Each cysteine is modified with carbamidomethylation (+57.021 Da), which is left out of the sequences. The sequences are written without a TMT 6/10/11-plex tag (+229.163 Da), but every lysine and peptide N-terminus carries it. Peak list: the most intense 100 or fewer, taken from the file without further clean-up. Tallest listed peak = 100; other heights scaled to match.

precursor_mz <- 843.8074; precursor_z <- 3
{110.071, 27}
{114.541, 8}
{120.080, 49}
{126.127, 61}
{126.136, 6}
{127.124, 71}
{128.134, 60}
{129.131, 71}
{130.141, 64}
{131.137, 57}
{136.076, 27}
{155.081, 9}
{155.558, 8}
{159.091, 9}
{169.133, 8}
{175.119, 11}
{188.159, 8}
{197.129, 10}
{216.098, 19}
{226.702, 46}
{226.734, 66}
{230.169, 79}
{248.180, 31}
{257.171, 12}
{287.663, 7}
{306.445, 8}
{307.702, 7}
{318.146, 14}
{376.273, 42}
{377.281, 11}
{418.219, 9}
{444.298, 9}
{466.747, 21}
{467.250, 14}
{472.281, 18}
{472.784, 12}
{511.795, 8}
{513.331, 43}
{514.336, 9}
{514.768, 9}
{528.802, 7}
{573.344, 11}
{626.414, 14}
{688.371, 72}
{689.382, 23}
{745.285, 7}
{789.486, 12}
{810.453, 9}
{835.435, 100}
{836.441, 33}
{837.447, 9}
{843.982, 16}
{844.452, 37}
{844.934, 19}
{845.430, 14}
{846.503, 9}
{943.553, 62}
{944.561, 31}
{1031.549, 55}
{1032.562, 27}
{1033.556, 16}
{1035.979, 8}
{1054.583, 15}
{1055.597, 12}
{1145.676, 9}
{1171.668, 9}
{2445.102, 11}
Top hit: TIEDFPVLSQVQPGYLHK
Certainty: 0.99
Competing matches: -
Mods: only the fixed ones; Molecular formula: C112[13C]8H187N25[15N]2O32; Monoisotopic mass: 2528.4045 Da; Precursor error: -1.6 ppm; Matched intensity: 76%; Neutral mass: 2528.400 Da; Stretches of unproven order: T1-I2, P6-V7, L8-Q12
Peak annotations:
mz,ion
110.071,H immonium
120.080,F immonium
126.127,reporter ion
126.136,reporter ion
127.124,reporter ion
128.134,reporter ion
129.131,reporter ion
130.141,reporter ion
131.137,reporter ion
136.076,Y immonium
155.081,int. PG
169.133,int. PV-CO
197.129,int. PV
216.098,int. SQ
230.169,cleaved tag
257.171,y2(2+)
318.146,int. PGY
376.273,y1
377.281,y1 13C
444.298,b2
472.281,y6(2+)
472.784,y6(2+) 13C
513.331,y2
514.336,y2 13C
573.344,b3
626.414,y3
688.371,b4
689.382,b4 13C
789.486,y4
835.435,b5
836.441,b5 13C
837.447,b5 13C2
846.503,y5
943.553,y6
944.561,y6 13C
1031.549,b7
1032.562,b7 13C
1033.556,b7 13C2
1054.583,y7-NH3
1055.597,y7-NH3 13C

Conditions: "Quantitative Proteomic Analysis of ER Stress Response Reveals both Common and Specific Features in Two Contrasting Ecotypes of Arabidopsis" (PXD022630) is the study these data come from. The sample comes from Arabidopsis thaliana. Sample conditions: material: whole seedlings. Enzymatic digestion was performed using trypsin. Fragmentation: HCD; instrument: Q Exactive.